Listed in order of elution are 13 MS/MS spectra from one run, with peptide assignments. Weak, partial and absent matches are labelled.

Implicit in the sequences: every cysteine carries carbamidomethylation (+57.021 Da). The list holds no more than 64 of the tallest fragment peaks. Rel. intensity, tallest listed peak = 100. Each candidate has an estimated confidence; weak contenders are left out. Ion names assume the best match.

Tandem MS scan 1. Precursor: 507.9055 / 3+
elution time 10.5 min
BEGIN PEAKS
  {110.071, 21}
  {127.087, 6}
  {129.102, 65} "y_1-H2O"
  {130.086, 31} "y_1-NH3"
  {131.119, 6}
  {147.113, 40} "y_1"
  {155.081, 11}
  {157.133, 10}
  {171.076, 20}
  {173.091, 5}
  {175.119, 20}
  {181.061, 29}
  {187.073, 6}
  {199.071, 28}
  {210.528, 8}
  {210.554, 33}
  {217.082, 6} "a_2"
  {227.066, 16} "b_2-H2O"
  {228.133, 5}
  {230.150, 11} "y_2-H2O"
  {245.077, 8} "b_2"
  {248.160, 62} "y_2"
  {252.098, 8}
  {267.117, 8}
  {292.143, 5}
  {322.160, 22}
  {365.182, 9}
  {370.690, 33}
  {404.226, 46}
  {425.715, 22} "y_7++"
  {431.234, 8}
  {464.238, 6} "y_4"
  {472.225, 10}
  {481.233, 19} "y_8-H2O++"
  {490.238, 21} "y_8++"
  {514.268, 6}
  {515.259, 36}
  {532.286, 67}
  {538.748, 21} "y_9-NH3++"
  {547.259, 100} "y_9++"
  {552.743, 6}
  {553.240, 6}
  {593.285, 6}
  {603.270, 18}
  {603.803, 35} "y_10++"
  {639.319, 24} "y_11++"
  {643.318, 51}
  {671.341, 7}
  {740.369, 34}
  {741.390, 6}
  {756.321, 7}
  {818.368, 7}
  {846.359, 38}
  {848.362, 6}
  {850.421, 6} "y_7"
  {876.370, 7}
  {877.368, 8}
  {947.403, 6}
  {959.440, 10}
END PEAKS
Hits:
1. EDALNETRESETK	99%
Modified residues: none
Stretches of unproven order: E1-D2, T7-E9, S10-E11

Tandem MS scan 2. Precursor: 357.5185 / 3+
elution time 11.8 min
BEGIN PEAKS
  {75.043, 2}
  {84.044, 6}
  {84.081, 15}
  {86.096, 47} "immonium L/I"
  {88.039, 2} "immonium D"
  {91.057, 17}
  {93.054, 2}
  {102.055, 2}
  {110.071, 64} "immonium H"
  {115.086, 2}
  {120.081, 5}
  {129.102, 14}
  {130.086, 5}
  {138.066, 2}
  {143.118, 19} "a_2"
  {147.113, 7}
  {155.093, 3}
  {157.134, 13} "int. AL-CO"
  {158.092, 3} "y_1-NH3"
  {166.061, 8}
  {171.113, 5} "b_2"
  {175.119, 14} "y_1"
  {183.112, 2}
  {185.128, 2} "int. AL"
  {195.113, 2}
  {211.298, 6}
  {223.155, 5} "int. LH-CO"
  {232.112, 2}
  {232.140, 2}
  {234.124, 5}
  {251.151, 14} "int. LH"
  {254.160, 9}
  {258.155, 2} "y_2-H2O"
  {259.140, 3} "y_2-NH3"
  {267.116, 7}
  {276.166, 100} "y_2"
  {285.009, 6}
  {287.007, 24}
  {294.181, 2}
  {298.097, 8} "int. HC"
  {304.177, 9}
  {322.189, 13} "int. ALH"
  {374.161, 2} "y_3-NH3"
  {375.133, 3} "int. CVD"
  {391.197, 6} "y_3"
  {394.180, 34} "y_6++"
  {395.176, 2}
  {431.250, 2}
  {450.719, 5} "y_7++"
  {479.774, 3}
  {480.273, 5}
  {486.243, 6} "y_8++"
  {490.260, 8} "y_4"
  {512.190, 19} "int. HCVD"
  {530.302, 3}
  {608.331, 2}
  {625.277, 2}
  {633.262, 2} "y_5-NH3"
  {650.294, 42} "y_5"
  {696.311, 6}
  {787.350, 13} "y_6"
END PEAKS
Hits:
1. VALHCVDTR	99%
Modified residues: only the fixed ones
Stretches of unproven order: none

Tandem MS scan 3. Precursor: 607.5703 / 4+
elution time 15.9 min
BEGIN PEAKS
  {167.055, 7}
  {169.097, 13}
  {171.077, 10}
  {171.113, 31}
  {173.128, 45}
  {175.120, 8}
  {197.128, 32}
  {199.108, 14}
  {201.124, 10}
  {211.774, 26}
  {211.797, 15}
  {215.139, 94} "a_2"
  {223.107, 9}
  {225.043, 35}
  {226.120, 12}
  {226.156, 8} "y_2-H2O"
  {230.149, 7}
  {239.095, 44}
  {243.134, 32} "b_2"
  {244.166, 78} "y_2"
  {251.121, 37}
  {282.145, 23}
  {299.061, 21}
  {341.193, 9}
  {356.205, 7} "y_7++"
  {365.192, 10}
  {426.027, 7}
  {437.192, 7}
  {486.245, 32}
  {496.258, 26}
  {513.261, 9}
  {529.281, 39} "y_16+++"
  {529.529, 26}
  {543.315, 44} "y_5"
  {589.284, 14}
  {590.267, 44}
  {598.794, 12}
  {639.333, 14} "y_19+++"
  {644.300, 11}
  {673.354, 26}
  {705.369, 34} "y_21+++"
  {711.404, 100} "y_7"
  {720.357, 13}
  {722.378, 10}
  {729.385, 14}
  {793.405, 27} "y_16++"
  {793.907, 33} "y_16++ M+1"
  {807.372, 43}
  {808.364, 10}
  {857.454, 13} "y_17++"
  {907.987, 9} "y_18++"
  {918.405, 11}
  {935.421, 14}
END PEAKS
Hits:
1. ELAPTTTKGPTSTTSDKPAPTTPK	90%
Modified residues: none
Stretches of unproven order: E1-L2, P4-T5, G9-K17, P18-A19, P20-T22, P23-K24

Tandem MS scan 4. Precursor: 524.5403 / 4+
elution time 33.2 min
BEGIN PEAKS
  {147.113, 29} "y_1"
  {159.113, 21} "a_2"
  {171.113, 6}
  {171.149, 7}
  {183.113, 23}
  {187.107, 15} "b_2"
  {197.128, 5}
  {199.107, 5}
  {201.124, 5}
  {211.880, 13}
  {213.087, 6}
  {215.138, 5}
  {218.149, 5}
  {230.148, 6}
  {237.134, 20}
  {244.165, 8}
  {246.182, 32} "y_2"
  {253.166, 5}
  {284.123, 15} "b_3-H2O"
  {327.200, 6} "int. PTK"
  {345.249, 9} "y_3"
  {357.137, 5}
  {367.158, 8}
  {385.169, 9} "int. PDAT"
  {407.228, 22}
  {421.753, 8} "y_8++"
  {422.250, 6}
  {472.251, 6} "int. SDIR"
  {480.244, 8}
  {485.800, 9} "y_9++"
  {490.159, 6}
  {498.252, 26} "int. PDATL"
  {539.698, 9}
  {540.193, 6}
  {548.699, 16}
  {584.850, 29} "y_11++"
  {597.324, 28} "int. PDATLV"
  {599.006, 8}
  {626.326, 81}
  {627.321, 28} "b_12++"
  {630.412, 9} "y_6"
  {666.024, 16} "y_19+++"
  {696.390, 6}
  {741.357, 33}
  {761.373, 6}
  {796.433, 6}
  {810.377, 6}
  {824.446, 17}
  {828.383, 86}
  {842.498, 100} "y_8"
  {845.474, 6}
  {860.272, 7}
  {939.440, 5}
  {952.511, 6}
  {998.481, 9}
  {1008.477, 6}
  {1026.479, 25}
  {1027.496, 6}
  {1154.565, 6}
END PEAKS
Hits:
1. VSDIRPGSDPTKPDATLVVK	90%
Modified residues: none
Stretches of unproven order: D3-D9, P10-T11, P13-D14, A15-L17

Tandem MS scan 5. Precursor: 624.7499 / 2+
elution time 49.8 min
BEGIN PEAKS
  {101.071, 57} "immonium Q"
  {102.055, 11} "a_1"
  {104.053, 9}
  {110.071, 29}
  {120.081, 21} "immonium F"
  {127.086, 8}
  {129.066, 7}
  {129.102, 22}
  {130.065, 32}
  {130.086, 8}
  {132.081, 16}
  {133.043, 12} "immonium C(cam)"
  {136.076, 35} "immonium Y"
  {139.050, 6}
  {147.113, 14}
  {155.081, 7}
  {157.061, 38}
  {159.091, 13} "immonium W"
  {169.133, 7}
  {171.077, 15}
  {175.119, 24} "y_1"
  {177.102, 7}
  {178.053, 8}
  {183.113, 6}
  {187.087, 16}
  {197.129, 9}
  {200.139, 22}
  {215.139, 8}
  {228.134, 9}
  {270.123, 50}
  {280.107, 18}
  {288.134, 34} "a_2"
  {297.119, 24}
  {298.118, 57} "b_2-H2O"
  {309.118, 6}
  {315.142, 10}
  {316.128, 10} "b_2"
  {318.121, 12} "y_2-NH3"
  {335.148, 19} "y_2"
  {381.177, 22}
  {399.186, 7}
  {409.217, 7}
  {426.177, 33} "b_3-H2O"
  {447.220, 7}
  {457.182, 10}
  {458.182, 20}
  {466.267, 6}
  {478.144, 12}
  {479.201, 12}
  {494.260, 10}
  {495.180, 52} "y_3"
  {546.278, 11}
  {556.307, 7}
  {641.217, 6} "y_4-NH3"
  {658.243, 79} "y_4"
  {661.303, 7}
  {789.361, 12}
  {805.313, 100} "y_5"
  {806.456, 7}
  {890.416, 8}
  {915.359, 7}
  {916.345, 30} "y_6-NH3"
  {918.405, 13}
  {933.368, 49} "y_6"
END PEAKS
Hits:
1. EWQFYCCR	99%
Modified residues: only the fixed ones
Stretches of unproven order: E1-W2

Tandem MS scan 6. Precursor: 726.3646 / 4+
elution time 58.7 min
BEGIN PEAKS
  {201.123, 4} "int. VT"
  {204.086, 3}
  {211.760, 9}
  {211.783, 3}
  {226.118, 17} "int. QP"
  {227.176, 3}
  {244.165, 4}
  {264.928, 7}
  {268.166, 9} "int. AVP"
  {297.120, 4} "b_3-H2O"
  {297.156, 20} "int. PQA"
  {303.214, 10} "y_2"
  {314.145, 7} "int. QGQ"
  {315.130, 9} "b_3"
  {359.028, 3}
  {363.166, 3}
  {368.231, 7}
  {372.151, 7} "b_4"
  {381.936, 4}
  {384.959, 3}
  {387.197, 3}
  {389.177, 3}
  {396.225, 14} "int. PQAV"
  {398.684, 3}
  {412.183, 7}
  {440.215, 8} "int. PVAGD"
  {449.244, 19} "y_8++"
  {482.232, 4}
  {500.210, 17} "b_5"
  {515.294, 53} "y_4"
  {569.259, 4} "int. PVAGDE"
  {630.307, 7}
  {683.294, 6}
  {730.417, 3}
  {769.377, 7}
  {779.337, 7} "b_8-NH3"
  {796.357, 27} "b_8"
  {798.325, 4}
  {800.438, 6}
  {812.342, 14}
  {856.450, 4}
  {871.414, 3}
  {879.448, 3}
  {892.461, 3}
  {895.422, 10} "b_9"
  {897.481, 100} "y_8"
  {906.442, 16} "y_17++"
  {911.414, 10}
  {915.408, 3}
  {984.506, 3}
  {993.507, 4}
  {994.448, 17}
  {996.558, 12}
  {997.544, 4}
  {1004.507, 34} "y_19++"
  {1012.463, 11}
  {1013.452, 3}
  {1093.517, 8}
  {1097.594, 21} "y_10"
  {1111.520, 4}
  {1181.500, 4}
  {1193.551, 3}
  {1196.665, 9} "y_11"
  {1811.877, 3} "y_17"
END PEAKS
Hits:
1. DAQGQPQAVPVAGDENEVTVPGLDPDRK	90%
Modified residues: none
Stretches of unproven order: D1-Q3, P6-A8, P10-V11, A12-E17, T19-V20, P21-D24, P25-D26, R27-K28

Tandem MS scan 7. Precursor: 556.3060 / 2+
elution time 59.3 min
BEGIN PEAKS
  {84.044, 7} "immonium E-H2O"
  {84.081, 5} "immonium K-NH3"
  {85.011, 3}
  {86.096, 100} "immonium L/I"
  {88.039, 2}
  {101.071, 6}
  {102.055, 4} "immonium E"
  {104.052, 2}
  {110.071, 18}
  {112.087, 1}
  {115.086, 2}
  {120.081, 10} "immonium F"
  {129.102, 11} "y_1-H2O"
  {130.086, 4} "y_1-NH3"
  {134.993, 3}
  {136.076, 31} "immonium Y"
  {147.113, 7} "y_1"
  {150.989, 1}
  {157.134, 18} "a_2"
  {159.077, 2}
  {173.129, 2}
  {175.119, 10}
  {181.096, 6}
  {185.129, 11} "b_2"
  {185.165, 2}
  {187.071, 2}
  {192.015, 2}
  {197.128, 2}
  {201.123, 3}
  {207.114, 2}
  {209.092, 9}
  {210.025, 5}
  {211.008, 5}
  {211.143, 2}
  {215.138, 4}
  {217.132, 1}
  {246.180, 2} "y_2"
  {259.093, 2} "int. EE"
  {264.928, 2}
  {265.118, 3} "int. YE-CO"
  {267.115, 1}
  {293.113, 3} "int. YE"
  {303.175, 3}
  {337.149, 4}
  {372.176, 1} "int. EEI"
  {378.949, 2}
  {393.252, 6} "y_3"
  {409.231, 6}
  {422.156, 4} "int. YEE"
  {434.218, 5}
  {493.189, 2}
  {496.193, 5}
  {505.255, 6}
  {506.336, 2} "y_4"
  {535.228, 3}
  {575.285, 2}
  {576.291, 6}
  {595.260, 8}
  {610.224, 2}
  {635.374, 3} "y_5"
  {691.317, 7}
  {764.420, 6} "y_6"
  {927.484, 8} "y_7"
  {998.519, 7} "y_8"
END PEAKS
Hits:
1. IAYEEIFVK	99%
Modified residues: none
Stretches of unproven order: none

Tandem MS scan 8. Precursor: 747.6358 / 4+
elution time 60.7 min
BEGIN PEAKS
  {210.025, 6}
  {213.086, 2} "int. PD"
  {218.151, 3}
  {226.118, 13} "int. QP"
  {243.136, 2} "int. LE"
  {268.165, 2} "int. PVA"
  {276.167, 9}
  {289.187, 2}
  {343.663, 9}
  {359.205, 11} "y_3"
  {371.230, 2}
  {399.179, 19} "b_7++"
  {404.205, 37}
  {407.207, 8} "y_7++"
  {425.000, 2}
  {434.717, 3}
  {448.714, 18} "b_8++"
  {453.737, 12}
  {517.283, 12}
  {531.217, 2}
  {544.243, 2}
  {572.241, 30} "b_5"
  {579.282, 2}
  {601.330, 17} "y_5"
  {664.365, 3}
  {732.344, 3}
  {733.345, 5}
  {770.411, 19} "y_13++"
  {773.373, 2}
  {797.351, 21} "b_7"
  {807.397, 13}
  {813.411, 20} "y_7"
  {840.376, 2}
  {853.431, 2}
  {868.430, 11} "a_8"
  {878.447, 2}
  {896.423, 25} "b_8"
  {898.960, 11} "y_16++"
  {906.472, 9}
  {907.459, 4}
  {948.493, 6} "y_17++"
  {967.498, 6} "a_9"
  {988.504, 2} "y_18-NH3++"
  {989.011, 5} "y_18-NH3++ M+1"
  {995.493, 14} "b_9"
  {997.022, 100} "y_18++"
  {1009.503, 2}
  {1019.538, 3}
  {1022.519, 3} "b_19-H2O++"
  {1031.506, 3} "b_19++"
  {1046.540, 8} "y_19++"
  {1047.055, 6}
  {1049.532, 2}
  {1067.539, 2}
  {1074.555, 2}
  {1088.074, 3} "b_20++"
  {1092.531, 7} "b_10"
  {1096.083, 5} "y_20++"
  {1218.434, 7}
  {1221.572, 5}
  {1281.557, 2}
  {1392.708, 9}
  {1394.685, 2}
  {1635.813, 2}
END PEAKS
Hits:
1. DRDGQPQVVPVAADQREVTIPDLEPSR	90%
Modified residues: none
Stretches of unproven order: D1-Q5, P6-Q7, A12-D14, Q15-T19, P21-D22, L23-E24, P25-R27

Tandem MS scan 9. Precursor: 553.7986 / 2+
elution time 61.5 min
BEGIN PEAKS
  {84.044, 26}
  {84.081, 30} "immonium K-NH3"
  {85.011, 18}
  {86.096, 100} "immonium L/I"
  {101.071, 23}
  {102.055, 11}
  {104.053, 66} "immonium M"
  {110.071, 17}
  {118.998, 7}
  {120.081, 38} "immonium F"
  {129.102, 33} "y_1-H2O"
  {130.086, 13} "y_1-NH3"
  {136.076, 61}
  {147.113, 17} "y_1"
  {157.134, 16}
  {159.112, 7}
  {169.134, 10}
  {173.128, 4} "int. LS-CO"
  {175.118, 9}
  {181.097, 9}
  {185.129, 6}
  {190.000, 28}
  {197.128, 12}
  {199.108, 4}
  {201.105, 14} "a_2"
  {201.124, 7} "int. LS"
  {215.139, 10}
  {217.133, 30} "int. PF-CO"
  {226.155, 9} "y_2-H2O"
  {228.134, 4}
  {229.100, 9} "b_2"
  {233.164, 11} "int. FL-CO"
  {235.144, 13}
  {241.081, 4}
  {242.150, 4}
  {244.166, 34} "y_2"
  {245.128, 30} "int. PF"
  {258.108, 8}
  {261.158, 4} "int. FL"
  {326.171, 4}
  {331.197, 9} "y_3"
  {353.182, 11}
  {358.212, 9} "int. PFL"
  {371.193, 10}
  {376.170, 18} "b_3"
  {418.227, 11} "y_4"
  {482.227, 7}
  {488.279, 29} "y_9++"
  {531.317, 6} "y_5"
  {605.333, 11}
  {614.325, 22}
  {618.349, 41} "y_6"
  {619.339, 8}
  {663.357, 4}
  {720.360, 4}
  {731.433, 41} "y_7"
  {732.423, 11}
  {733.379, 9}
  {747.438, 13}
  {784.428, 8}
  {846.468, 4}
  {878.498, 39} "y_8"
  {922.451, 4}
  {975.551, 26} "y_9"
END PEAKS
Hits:
1. MPFLSISSPK	99%
Modified residues: none
Stretches of unproven order: none

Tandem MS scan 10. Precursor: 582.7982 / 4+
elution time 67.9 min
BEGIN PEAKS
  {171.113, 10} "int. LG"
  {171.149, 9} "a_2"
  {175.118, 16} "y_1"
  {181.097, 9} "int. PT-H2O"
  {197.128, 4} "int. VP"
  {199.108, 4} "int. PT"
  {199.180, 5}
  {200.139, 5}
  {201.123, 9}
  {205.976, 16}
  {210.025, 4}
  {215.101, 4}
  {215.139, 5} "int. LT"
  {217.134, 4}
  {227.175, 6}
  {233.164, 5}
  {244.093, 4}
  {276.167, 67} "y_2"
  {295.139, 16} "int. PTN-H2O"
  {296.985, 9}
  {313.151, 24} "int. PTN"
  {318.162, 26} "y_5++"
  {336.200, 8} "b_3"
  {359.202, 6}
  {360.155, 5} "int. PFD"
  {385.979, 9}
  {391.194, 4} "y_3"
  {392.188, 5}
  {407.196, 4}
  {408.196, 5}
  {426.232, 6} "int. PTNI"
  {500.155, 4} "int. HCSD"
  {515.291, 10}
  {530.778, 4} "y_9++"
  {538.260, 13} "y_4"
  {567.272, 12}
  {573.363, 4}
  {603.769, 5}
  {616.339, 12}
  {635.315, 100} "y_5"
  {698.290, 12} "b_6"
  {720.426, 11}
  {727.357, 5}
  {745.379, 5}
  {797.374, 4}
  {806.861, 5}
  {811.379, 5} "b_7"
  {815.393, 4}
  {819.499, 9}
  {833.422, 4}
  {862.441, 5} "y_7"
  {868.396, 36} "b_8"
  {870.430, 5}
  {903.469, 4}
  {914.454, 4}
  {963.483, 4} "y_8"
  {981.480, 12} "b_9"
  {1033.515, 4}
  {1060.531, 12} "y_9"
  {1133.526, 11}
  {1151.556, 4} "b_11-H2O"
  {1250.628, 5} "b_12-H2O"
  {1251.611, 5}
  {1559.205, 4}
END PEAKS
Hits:
1. VVHCSDLGLTSVPTNIPFDTR	99%
Modified residues: only the fixed ones
Stretches of unproven order: V1-H3, C4-D6, T10-V12, N15-I16

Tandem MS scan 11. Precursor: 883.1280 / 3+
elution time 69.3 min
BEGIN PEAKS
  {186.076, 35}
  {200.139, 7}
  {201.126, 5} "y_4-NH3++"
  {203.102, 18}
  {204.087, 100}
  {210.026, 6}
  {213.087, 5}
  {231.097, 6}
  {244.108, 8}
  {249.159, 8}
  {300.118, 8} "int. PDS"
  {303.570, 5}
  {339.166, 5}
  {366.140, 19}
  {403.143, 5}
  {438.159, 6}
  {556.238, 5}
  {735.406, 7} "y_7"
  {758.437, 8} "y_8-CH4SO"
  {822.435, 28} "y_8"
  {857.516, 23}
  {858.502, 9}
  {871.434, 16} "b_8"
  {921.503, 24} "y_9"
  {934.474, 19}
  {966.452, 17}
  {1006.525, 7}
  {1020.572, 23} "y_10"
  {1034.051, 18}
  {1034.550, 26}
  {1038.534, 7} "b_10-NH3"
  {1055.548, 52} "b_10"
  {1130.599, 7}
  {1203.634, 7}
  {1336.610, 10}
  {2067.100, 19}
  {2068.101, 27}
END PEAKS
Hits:
1. TGPMKEINLAPDSSSVVVSGLM(ox)VATK	60%

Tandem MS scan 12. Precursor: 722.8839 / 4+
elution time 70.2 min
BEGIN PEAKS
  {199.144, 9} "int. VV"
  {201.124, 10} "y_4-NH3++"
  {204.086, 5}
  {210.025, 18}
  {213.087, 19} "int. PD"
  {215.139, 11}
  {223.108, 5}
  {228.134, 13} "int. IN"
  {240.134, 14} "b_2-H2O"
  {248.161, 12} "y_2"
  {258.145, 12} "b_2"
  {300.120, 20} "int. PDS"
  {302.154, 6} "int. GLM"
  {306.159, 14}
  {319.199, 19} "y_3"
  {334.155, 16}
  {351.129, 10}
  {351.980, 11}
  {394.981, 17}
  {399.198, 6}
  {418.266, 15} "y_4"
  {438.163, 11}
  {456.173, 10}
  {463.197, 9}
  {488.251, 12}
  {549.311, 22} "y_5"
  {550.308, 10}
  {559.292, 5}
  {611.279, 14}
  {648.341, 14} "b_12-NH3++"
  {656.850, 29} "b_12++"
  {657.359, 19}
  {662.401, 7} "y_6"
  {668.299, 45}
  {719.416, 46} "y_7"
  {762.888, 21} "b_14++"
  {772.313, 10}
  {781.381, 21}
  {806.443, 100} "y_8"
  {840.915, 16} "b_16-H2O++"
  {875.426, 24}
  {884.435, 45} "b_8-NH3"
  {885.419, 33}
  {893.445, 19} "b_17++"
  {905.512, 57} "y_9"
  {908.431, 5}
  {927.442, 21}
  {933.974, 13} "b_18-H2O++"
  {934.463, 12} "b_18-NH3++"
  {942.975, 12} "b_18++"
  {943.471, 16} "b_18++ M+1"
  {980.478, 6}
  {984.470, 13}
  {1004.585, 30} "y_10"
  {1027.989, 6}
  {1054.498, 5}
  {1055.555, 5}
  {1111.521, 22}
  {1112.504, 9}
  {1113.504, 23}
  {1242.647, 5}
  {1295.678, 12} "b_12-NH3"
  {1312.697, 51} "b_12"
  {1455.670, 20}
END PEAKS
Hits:
1. EKTGPMKEINLAPDSSSVVVSGLMVATK	90%
Modified residues: none
Stretches of unproven order: E1-K2, T3-A12, P13-D14, T27-K28

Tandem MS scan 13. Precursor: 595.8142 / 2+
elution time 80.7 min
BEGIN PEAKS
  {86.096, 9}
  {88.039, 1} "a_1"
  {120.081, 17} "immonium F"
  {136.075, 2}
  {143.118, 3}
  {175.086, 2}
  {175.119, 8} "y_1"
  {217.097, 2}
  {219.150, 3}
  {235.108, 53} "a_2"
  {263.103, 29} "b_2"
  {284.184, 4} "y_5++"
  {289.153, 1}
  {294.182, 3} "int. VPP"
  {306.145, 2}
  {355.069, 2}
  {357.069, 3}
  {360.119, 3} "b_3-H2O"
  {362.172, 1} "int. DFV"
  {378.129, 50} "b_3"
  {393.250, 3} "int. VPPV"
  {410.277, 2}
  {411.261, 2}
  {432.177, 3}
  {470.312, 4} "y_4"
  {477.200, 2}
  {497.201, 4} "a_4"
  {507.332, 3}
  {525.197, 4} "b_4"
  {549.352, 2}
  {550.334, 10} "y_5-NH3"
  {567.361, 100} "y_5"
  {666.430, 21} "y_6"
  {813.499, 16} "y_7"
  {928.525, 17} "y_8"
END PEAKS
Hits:
1. DFDFVPPVVR	99%
Modified residues: none
Stretches of unproven order: D1-F2, P7-V9

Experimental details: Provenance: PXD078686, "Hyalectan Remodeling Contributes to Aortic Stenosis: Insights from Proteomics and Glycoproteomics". Derived from Homo sapiens. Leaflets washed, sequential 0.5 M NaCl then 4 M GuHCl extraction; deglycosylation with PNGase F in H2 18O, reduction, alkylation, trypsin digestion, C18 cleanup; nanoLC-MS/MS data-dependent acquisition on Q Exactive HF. The sample: material: aortic valve leaflet; extract: 4 M guanidine hydrochloride extract (core matrisome), deglycosylated. The digestion used trypsin. How were the spectra acquired? On Q Exactive HF, using HCD.